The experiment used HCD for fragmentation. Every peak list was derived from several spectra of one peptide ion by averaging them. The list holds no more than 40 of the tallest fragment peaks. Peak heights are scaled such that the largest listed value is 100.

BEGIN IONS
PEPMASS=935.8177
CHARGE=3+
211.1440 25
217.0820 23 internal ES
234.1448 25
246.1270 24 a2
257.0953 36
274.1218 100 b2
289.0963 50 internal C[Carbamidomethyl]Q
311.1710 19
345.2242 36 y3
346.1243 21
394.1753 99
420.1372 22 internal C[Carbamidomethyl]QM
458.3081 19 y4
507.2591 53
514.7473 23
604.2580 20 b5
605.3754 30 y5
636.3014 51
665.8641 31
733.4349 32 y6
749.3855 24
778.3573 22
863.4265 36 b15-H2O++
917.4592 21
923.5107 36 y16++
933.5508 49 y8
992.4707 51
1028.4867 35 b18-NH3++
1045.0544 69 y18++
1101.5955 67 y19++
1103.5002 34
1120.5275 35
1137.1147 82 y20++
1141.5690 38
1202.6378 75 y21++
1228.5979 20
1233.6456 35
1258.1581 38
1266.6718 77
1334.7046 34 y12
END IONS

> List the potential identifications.
LC[Carbamidomethyl]QMAINELRLETGNESLQFIAVR
Confidence: 99%
Lower-ranked matches: -

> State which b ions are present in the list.
b2 and b5.

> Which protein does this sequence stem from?
NH(3)-dependent NAD(+) synthetase (nadE, P18843), residues 59 to 82.